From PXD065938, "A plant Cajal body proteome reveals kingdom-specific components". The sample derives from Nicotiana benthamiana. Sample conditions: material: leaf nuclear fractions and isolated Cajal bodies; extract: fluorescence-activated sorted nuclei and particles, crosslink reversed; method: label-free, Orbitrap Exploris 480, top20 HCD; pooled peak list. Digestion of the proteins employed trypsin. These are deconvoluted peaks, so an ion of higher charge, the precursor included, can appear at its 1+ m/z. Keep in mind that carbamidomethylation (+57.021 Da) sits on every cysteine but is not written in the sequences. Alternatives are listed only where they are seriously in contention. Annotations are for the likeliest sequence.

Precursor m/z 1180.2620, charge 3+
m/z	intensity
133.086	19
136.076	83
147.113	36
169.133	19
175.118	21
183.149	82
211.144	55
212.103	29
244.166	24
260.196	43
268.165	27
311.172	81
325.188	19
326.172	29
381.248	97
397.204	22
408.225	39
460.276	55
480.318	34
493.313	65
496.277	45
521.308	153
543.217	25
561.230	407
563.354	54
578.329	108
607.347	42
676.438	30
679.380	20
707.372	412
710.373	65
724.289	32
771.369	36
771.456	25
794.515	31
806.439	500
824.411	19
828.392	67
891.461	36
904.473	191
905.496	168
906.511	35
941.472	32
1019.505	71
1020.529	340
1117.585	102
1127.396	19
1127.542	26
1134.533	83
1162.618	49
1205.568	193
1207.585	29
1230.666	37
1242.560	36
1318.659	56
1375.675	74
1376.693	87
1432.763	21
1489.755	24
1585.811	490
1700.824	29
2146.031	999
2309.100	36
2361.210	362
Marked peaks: 2146.031 -> y21 | 806.439 -> b9 | 1585.811 -> y15 | 707.372 -> b8 | 561.230 -> int. PGGSFD | 1020.529 -> b11 | 1205.568 -> y11 | 904.473 -> y8 | 521.308 -> b6 | 578.329 -> b7 | 1117.585 -> b12 | 381.248 -> int. PLGL | 136.076 -> immonium Y | 1134.533 -> y10 | 183.149 -> int. PL-28 | 311.172 -> b4 | 1375.675 -> y13 | 1019.505 -> y9 | 493.313 -> a6 | 1318.659 -> y12 | 211.144 -> int. PL | 460.276 -> y4 | 496.277 -> int. PLGEV | 260.196 -> y2 | 607.347 -> y5 | 408.225 -> b5 | 1230.666 -> b13 | 2309.100 -> y22 | 147.113 -> y1 | 212.103 -> int. GGP | 326.172 -> int. DPL | 1700.824 -> y16 | 268.165 -> int. GPL | 679.380 -> a8 | 325.188 -> int. GGPL | 169.133 -> a2
Possible peptides:
#1 [+26.0157]-VAGGPLGEVVDPLYPGGSFDPLGLADDPEAFAELK: 0.90
Modifications: an acetaldehyde adduct on the N-terminus
Calculated mass: 3537.7555 Da
Bonds covered: 22 of 34
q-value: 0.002
Neutral mass: 3537.764 Da